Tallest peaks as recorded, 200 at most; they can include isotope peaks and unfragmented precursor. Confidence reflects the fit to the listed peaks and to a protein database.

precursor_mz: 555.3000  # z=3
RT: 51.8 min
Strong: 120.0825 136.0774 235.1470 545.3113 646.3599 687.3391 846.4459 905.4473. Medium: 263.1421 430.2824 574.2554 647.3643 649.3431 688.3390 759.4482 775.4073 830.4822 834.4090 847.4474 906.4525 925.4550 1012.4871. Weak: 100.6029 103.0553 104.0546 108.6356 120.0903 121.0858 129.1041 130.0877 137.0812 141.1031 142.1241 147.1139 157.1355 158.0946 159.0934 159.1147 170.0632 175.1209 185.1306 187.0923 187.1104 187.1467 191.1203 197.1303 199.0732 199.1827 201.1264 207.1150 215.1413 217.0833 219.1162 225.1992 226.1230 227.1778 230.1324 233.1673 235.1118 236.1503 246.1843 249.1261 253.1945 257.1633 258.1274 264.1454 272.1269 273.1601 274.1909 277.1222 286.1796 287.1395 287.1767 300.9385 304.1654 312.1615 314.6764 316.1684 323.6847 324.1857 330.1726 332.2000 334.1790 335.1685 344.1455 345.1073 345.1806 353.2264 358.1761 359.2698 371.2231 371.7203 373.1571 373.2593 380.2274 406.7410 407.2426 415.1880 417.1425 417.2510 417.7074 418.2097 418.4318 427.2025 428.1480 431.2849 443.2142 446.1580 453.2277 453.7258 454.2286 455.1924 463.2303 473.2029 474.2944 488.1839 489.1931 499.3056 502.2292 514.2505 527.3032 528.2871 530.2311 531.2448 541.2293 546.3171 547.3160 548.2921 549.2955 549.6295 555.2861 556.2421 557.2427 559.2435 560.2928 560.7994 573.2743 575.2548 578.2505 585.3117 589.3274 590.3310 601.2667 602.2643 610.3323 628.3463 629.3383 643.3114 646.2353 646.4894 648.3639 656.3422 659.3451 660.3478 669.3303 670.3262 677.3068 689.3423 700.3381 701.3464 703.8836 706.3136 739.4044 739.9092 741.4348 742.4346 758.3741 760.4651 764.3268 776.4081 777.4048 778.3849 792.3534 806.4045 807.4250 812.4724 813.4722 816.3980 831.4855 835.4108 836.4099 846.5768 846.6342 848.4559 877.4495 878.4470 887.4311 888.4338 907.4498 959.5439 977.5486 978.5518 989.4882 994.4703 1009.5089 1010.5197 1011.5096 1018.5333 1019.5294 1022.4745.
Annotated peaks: 120.0825 (Imm-F), 121.0858 (Imm-F+i), 157.1355 (int. AL-28), 158.0946 (y1-17), 175.1209 (y1), 185.1306 (int. AL), 187.1467 (int. TL-28), 191.1203 (int. FA-28), 197.1303 (int. TL-18), 199.0732 (int. DT-18), 215.1413 (int. TL), 217.0833 (int. DT), 219.1162 (int. FA), 226.1230 (b3-17), 257.1633 (y2-17), 272.1269 (int. N[Deamidated]GV), 273.1601 (y5^2), 274.1909 (y2), 286.1796 (int. ALT), 312.1615 (int. DTL-18), 314.6764 (y6-18^2), 323.6847 (y6^2), 324.1857 (y6^2+i), 330.1726 (int. DTL), 332.2000 (int. LFA), 335.1685 (b7-18^2), 345.1073 (int. GGDD), 358.1761 (b4), 371.2231 (y7-18^2), 373.2593 (y3), 380.2274 (y7^2), 406.7410 (y8-18^2), 407.2426 (y8-18^2+i), 417.7074 (b8^2), 418.2097 (b8^2+i), 430.2824 (y4), 431.2849 (y4+i), 453.2277 (b9^2), 453.7258 (b9^2+i), 455.1924 (b5-18), 473.2029 (b5), 528.2871 (y5-17), 545.3113 (y5), 546.3171 (y5+i), 547.3160 (y5+2i), 560.2928 (b11^2), 560.7994 (b11^2+i), 574.2554 (b6), 575.2548 (b6+i), 628.3463 (y6-18), 629.3383 (y6-17), 646.3599 (y6), 647.3643 (y6+i), 648.3639 (y6+2i), 659.3451 (a7), 660.3478 (a7+i), 669.3303 (b7-18), 687.3391 (b7), 688.3390 (b7+i), 689.3423 (b7+2i), 741.4348 (y7-18), 742.4346 (y7-18+i), 759.4482 (y7), 812.4724 (y8-18), 813.4722 (y8-18+i), 816.3980 (b8-18), 830.4822 (y8), 831.4855 (y8+i), 834.4090 (b8), 835.4108 (b8+i), 836.4099 (b8+2i), 877.4495 (a9), 878.4470 (a9+i), 887.4311 (b9-18), 888.4338 (b9-18+i), 905.4473 (b9), 906.4525 (b9+i), 907.4498 (b9+2i), 959.5439 (y9-18), 977.5486 (y9), 978.5518 (y9+i), 1018.5333 (b10), 1019.5294 (b10+i)
Leading candidate: KGGDDTLFALTN[Deamidated]GVVR
Estimated confidence: confident, 99%
Modified residues: deamidation on N12
Theoretical neutral mass: 1662.8577 Da
Precursor mass error: +12.3 ppm
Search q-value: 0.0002
Measured neutral mass: 1662.878 Da
Order taken from the database: K1-D4

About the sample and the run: Experimental condition: material: bacterial cells; medium: meat simulation medium; time: exponential growth phase. Proteins were digested with trypsin. Instrument: Q Exactive HF-X, HCD.